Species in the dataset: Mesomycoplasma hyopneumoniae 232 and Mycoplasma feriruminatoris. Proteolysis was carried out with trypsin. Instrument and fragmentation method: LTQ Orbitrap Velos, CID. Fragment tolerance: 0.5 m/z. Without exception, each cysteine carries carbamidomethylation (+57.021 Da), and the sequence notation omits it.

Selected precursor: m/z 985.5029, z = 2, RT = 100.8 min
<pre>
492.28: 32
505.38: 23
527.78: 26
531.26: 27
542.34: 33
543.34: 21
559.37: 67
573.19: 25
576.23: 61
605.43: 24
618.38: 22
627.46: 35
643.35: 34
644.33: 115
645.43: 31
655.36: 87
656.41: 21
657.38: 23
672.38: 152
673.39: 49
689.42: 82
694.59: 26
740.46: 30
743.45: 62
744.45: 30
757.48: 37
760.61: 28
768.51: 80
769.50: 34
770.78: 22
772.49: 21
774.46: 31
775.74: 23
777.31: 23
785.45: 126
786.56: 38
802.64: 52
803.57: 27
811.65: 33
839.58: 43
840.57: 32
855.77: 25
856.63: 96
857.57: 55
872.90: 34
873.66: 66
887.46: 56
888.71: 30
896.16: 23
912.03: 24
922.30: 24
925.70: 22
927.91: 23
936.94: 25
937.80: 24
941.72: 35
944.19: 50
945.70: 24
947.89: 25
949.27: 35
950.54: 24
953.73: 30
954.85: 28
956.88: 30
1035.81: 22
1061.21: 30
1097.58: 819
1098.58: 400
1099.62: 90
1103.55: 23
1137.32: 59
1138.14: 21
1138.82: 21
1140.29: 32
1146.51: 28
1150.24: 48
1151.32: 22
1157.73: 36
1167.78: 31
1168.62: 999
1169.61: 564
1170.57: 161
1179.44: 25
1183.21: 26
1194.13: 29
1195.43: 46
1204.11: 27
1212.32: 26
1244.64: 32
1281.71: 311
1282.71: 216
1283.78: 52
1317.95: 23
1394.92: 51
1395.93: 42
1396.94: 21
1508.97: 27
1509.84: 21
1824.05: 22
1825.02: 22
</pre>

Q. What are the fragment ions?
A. 559.37 b5-NH3 | 643.35 y5 | 672.38 b6-NH3 | 673.39 b6-NH3 iso1 | 689.42 b6 | 772.49 y6 | 774.46 a7 | 785.45 b7-NH3 | 786.56 b7-NH3 iso1 | 802.64 b7 | 803.57 b7 iso1 | 856.63 b8-NH3 | 857.57 b8-NH3 iso1 | 873.66 b8 | 887.46 y7 | 1097.58 y9 | 1098.58 y9 iso1 | 1168.62 y10 | 1169.61 y10 iso1 | 1281.71 y11 | 1282.71 y11 iso1 | 1824.05 b16 | 1825.02 b16 iso1

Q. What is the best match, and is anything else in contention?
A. IAYNNLIAPIDESDFFK
How sure: 99%
Other possibilities: none

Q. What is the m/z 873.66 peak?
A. Ion: b8. m/z: 873.66. Corresponds to the first 8 residues (IAYNNLIA), charge 1+.

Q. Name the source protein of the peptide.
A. ABC transporter ATP binding protein (mhp026, Q602C4, Mesomycoplasma hyopneumoniae), residues 345 to 361.